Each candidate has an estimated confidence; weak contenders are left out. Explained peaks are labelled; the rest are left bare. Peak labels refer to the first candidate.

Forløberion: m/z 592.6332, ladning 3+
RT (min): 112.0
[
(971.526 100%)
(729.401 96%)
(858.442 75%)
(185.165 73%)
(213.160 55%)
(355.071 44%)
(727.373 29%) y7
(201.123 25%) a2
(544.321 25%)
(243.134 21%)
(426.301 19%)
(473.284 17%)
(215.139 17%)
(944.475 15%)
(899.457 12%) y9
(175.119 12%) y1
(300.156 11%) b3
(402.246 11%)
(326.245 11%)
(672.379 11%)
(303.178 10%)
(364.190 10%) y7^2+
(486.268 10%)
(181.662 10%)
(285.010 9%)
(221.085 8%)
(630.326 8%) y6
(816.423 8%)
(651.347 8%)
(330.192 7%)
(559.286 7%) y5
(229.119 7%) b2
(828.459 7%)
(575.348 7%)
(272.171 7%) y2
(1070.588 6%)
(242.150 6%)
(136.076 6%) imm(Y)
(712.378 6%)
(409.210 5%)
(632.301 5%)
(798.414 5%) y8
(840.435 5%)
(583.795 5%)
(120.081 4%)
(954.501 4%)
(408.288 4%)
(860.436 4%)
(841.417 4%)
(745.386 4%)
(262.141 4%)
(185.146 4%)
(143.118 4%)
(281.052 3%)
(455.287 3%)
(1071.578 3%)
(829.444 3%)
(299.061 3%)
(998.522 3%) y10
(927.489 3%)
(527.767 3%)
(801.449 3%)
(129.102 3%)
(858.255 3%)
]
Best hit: DIAVTDYVTAPAGTEPR (high)
Theoretical neutral mass: 1774.8737 Da | Error: +2.3 ppm | Explained intensity: 16% | Bond coverage: 10 of 16 | Species: Mycobacterium tuberculosis | Residues the ladder does not order: D1-I2, V4-Y7, G13-E15
Another precursor seems to contribute: LVLEGQAAVQR/2 at m/z 592.34, with b2 213.160, y2 303.178, b3 326.245, y3 402.246, b4 455.287, y4 473.284, y5 544.321, y6 672.379, y7 729.401, y8 858.442, y9 971.526

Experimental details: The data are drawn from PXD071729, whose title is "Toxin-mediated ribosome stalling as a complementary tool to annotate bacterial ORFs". The sample derives from Mycobacterium tuberculosis H37Rv. The sample was digested using trypsin. Recorded on Orbitrap Eclipse.